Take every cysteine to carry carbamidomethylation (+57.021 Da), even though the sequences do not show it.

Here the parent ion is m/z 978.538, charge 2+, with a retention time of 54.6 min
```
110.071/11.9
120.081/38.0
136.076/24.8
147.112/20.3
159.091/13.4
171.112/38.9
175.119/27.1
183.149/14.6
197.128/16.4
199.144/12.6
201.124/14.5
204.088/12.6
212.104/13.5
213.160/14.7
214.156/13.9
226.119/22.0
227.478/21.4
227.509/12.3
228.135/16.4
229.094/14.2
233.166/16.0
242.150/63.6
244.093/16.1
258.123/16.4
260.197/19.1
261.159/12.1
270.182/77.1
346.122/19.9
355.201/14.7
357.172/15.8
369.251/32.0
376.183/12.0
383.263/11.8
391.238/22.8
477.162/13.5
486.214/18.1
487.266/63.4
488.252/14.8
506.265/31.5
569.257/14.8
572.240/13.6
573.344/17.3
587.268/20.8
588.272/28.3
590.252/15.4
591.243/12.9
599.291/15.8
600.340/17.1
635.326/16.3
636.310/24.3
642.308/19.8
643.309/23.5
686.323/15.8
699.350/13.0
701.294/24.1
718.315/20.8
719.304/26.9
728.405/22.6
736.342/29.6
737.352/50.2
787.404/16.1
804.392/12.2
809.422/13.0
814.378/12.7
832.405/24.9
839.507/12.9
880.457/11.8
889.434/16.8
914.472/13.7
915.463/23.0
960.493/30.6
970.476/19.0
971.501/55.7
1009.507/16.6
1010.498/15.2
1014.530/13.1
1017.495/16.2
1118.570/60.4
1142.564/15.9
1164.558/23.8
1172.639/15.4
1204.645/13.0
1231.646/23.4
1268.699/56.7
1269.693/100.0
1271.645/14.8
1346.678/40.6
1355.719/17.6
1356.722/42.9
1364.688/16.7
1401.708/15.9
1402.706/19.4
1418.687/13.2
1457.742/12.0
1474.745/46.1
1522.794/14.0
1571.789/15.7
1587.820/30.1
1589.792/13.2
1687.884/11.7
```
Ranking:
  AVVVIQDIFGWQLPNTR: near certain
PTMs: none
Formula: C91H142N24O24
Calculated monoisotopic mass: 1955.0629 Da
Share of listed intensity explained: 29%
Protein: Carboxymethylenebutenolidase homolog (CMBL, F1N2I5)
Protein's organism: Bos taurus
Neutral mass: 1955.061 Da
Residues the ladder does not order: A1-V2, P14-T16
Assignments: 175.119 y1, 487.266 y4, 600.340 y5, 728.405 y6, 914.472 y7, 971.501 y8, 1118.570 y9, 1231.646 y10, 1346.678 y11, 1474.745 y12, 1587.820 y13, 171.112 b2, 270.182 b3, 369.251 b4, 1356.722 b12, 1457.742 y12-NH3, 376.183 internal DIF, 120.081 immonium F, 159.091 immonium W

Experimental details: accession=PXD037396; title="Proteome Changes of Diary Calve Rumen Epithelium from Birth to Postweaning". Sampled organism(s): Bos taurus. Sample conditions: strain: Holstein; material: rumen epithelium. Protein digestion was performed with trypsin. Instrument: Q Exactive HF (fragmentation by HCD).